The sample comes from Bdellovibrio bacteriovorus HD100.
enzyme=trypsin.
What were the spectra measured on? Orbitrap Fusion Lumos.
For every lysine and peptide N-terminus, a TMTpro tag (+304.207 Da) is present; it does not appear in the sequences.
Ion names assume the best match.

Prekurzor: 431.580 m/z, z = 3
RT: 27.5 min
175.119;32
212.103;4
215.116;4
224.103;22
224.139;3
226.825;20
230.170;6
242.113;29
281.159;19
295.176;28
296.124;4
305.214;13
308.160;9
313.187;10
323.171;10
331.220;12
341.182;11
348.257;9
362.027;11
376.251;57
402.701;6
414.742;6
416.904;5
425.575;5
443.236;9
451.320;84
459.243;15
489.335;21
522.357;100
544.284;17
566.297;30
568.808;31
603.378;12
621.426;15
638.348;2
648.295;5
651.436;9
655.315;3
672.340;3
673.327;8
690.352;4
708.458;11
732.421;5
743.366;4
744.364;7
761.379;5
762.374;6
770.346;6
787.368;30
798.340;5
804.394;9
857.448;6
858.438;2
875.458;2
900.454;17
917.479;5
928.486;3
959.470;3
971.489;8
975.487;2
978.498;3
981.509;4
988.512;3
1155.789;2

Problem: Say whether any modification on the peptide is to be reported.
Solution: No, there is none to report.

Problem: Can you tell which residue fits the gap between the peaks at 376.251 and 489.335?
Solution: The spacing comes out at 113.084. That corresponds to leucine or isoleucine (L/I), residue mass 113.084.

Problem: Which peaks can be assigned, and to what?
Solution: 175.119 -> y1+ +R; 331.220 -> y2+ +R; 281.159 -> y4++ +TE; 690.352 -> y5+ +E; 804.394 -> y6+ +N; 402.701 -> y6++; 917.479 -> y7+ +I; 459.243 -> y7++; 376.251 -> b1+ +A; 489.335 -> b2+ +I; 603.378 -> b3+ +N; 732.421 -> b4+ +E; 443.236 -> y3-NH3+; 544.284 -> y4-NH3+; 672.340 -> y5-H2O+; 673.327 -> y5-NH3+; 787.368 -> y6-NH3+; 900.454 -> y7-NH3+; 348.257 -> a1+; 425.575 -> p-H2O+++; 305.214 -> cleaved tag

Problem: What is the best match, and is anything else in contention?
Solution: AINETERR
Assignment confidence: very high, 99%
Lower-ranked matches: none

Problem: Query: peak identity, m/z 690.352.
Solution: The ion observed at m/z 690.352 is y5+. It represents the last 5 residues (ETERR), charge 1+.

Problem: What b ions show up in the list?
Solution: b1, b2, b3 and b4.

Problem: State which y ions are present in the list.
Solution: y1, y2, y4, y5, y6 and y7.

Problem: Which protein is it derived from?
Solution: UvrABC system protein B (uvrB, Q6MKS1), residues 622 to 629.